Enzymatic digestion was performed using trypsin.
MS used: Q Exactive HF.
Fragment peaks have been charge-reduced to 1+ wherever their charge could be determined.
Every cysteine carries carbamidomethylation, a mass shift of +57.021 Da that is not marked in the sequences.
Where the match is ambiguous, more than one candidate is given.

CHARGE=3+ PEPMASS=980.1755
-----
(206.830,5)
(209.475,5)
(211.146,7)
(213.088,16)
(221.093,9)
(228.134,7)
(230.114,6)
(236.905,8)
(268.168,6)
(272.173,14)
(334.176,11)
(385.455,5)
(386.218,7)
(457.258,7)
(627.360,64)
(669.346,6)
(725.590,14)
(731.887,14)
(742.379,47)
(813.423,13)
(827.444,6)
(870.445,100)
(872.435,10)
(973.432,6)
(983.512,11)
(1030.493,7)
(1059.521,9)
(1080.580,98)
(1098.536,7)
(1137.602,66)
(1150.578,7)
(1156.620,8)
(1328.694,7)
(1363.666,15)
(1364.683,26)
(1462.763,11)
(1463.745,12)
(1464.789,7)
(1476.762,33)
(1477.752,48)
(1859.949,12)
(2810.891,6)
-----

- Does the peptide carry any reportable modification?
  Yes, this peptide has deamidation on N22.

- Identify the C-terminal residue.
  R = arginine.

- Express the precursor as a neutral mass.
  The value is 2937.505 Da, the product of (m/z − 1.00728) and 3.

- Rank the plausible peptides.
  GYILEVFGAHFELPDLGPIGAN(+0.98)GLANPR (very strong)

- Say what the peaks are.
  870.45 y9, 1080.58 y11, 1137.60 y12, 627.36 y6, 742.38 y7, 1476.76 b13, 213.09 internal PD, 1363.67 b12, 731.89 y15^2+, 272.17 y2, 813.42 y8, 1462.76 y15, 334.18 b3, 221.09 b2, 457.26 y4, 211.15 internal LP, 386.22 y3, 268.17 internal LGP

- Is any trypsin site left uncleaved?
  No missed sites.

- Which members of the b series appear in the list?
  b2, b3, b12 and b13.

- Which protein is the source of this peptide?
  Homogentisate 1,2-dioxygenase (hgd, Q6P2V4), residues 198 to 225.